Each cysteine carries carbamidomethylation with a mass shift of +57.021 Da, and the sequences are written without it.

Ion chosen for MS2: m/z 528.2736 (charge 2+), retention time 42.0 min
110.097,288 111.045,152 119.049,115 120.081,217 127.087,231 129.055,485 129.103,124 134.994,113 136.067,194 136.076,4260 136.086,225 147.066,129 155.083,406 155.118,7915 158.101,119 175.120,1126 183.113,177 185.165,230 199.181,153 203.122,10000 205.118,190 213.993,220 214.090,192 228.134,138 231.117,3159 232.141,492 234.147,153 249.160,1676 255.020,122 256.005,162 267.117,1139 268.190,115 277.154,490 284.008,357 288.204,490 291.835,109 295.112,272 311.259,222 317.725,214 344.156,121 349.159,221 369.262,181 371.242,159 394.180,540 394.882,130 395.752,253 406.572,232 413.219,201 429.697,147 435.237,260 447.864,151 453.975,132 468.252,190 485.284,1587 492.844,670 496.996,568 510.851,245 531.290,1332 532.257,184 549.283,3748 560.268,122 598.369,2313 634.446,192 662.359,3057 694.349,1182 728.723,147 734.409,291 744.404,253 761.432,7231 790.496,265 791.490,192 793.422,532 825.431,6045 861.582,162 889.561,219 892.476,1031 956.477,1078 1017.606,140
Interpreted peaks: y1 +R = 175.120, y2 +L = 288.204, y3 +M[Oxidation] = 435.237, y4 +N = 549.283, y6 +YL = 825.431, y6++ = 413.219, y7 +M = 956.477, b2 +VM = 231.117, b3 +Y = 394.180, y3-CH4SO = 371.242, y4-CH4SO = 485.284, y4-NH3 = 532.257, y5-CH4SO = 598.369, y6-CH4SO = 761.432, y7-CH4SO = 892.476, a2 = 203.122, LN internal = 228.134, YL-CO internal = 249.160, MY-CO internal = 267.117, YL internal = 277.154, MY internal = 295.112, imm. Y = 136.076
Top candidate: VMYLNM[Oxidation]LR, probability 99%
Elemental formula: C46H78N12O12S2
Monoisotopic mass: 1054.5304 Da
Explained intensity: 65%
Cleavages seen: 7 of 7
Order not fixed by the main ion series: none

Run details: The specimen is from Homo sapiens. MS2 fragmentation method: HCD.